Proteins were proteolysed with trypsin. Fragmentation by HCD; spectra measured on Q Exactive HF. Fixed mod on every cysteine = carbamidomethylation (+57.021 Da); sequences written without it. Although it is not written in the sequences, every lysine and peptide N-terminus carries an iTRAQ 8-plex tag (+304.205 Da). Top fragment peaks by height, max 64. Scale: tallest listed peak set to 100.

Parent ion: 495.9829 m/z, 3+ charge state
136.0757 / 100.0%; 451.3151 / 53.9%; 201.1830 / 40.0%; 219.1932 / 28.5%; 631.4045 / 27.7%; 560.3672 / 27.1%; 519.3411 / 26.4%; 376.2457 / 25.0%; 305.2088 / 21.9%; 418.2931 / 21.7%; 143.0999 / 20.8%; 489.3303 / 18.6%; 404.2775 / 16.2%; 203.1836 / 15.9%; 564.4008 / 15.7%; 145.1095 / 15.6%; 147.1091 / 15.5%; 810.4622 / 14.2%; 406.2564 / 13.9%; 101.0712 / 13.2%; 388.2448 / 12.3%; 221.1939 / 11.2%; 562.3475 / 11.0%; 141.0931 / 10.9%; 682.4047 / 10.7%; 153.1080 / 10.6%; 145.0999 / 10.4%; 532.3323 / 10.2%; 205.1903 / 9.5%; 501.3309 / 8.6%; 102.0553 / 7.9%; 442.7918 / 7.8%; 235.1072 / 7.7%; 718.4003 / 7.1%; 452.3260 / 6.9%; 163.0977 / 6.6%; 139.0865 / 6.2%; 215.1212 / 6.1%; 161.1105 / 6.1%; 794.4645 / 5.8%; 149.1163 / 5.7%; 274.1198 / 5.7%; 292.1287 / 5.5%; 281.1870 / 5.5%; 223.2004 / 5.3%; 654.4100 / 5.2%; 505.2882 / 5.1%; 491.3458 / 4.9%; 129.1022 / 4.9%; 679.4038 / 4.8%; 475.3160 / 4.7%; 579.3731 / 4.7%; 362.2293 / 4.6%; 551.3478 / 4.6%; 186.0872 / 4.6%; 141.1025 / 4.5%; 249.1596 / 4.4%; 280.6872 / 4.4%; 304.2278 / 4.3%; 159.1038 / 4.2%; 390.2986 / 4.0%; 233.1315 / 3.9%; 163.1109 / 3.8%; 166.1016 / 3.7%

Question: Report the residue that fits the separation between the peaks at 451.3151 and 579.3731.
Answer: The gap amounts to 128.0580; the matching residue is glutamine (Q) at residue mass 128.0586.

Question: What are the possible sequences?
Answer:
1) AIAAYLQK: fairly high, 90%

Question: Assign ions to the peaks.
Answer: Imm-Q at 101.0712 | Imm-Y at 136.0757 | whole tag at 305.2088 | b1 at 376.2457 | y1 at 451.3151 | b2 at 489.3303 | b3 at 560.3672 | y2-NH3 at 562.3475 | y2 at 579.3731 | b4 at 631.4045 | b5 at 794.4645

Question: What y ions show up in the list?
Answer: y1 and y2.

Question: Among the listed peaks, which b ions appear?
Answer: b1, b2, b3, b4 and b5.